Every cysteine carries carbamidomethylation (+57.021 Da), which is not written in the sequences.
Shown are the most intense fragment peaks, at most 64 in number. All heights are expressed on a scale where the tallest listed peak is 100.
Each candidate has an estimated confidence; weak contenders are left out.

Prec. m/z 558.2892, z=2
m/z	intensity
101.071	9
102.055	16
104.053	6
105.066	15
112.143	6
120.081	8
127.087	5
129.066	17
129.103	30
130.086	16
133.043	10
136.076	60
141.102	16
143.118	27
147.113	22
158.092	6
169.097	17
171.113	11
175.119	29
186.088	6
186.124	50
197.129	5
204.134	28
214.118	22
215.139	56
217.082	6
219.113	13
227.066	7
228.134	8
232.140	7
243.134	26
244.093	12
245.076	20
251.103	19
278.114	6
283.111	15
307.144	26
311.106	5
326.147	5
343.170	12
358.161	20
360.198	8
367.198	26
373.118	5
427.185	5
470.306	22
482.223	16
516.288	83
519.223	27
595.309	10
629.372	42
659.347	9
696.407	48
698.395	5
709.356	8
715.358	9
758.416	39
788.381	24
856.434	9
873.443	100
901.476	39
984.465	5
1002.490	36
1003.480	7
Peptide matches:
* IEDELGVNAR	99%
Chemical formula: C46H78N14O18
Protein match: Enolase (eno, S5ZXQ7)
Protein positions: 411-420
Precursor neutral mass: 1114.564 Da
Order not shown by the fragments: G6-V7, N8-A9
Annotation: 873.443: y8, 516.288: y5, 215.139: a2, 629.372: y6, 758.416: y7, 1002.490: y9, 175.119: y1, 243.134: b2, 358.161: b3, 102.055: E immonium, 343.170: y3-NH3, 360.198: y3, 158.092: y1-NH3, 984.465: y9-H2O
Apparently also in the isolation window: AGDYNLDYGK, charge 2, m/z 558.26; its peaks: 129.066: b2, 147.113: y1, 204.134: y2, 244.093: b3, 367.198: y3, 482.223: y4, 595.309: y5, 709.356: y6

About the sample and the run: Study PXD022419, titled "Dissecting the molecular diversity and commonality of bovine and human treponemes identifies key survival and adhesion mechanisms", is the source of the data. Sample details: organism: Treponema pedis; material: cell pellet. Proteolysis was carried out with trypsin. Source instrument: Q Exactive.